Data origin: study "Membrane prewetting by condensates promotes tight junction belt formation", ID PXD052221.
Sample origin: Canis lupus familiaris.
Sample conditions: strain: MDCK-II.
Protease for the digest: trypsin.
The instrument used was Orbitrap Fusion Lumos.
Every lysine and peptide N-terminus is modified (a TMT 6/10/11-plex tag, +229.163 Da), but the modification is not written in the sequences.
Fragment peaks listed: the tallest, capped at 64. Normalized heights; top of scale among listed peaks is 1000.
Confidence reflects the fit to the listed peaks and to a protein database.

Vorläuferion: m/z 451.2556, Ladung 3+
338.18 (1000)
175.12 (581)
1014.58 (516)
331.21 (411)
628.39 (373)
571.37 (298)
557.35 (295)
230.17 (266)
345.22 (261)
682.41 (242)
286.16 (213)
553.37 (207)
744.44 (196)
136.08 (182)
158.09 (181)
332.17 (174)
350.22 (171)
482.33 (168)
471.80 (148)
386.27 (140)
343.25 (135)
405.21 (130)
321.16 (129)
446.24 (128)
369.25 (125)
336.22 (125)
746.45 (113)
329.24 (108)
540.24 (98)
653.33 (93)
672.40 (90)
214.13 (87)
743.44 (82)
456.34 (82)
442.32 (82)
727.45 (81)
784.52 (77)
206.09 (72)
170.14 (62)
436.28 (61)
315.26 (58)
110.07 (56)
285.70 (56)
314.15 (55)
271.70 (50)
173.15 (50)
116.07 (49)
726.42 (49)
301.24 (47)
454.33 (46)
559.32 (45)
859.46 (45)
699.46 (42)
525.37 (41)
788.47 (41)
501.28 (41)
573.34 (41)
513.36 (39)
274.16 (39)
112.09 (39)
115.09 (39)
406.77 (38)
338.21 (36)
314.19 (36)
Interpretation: RLAELSDYR
ID confidence: almost certain
PTMs: only the fixed ones
Molecular formula: C56[13C]4H99N16[15N]O18
Calculated mass: 1350.7459 Da
Precursor error: -0.7 ppm
Intensity explained: 45%
Backbone bonds with an ion: 6 of 8
Source protein: RNA-binding protein 14 (RBM14, A0A8C0NR61)
Taxon: Canis lupus
Measured neutral mass: 1350.745 Da
Order not fixed by the main ion series: L2-A3, S6-D7
Fragment annotation: 175.12 = y1; 338.18 = y2; 540.24 = y4; 653.33 = y5; 386.27 = b1; 285.70 = b3^2+; 350.22 = b4^2+; 406.77 = b5^2+; 1014.58 = b7; 158.09 = y1-NH3; 321.16 = y2-NH3; 482.33 = b2-NH3; 553.37 = b3-NH3; 682.41 = b4-NH3; 112.09 = imm R-NH3; 136.08 = imm Y; 230.17 = intact tag